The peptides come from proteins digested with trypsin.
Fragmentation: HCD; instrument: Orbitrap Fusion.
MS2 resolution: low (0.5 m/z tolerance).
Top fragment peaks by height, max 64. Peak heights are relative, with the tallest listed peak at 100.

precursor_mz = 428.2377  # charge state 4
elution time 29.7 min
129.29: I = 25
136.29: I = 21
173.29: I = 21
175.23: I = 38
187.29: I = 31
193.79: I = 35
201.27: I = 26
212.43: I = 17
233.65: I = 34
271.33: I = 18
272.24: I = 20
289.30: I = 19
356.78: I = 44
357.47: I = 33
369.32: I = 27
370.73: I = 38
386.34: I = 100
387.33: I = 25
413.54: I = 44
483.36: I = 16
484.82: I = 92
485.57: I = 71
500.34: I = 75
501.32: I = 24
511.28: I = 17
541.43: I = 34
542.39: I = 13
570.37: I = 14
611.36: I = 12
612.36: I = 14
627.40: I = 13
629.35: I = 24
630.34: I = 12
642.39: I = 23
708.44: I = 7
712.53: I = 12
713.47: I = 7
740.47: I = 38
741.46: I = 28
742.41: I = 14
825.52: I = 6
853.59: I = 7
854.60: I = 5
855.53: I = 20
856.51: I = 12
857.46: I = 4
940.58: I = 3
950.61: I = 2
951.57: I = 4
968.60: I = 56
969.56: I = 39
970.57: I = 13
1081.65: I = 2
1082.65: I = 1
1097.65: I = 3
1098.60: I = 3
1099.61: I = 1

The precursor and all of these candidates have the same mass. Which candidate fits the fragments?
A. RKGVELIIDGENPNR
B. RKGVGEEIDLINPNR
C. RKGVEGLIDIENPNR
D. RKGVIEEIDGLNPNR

Answer: C

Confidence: 99%
Marked peaks: 175.23: y1 | 193.79: y3++ | 272.24: y2-NH3 | 289.30: y2 | 369.32: y3-NH3 | 370.73: b7++ | 386.34: y3 | 387.33: y3 13C | 483.36: y4-NH3 | 484.82: b9++ | 500.34: y4 | 501.32: y4 13C | 541.43: b10++ | 570.37: b5 | 611.36: y5-H2O | 612.36: y5-NH3 | 627.40: b6 | 629.35: y5 | 630.34: y5 13C | 740.47: b7 | 742.41: y6 | 853.59: b8 | 854.60: b8 13C | 940.58: a9 | 950.61: b9-H2O | 951.57: b9-NH3 | 968.60: b9 | 969.56: b9 13C | 1081.65: b10 | 1082.65: b10 13C